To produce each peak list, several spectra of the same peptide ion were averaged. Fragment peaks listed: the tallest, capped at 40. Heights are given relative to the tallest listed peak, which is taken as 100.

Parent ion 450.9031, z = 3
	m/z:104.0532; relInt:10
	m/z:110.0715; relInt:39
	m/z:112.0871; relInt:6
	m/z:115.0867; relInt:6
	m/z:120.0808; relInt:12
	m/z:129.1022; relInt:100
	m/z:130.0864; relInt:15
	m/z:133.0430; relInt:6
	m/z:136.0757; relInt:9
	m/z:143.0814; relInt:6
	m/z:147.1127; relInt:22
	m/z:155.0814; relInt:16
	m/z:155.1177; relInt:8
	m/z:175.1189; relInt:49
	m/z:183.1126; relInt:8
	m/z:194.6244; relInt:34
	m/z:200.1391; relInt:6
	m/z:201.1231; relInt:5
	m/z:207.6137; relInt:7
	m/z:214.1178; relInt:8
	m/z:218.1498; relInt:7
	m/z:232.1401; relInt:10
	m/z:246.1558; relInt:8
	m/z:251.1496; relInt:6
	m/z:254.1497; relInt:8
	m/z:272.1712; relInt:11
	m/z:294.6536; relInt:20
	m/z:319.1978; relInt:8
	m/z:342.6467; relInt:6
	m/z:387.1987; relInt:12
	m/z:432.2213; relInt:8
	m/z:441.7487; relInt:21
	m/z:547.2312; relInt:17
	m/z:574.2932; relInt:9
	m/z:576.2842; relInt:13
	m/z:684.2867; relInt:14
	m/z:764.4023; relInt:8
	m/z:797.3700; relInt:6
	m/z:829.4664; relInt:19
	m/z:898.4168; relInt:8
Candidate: KAPGVTLHC(+57.02)PDR [confident]
PTMs: carbamidomethylation on C9 | Elemental formula: C57H95N19O17S | Calculated mass: 1349.6874 Da | From protein: 2-octaprenyl-6-methoxyphenol hydroxylase (ubiH, P25534) | Protein positions: 121-132 | Organism: Escherichia coli
Matched peaks: {"110.0715": "imm(H)", "112.0871": "imm(R-17)", "133.0430": "imm(C(cam))", "175.1189": "y1", "183.1126": "b2-17", "200.1391": "b2", "254.1497": "int. PGV", "342.6467": "y5^2", "387.1987": "y3", "547.2312": "y4", "576.2842": "y10^2", "684.2867": "y5", "797.3700": "y6", "898.4168": "y7"}

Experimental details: Sample species: Escherichia coli. The fragments were produced by HCD.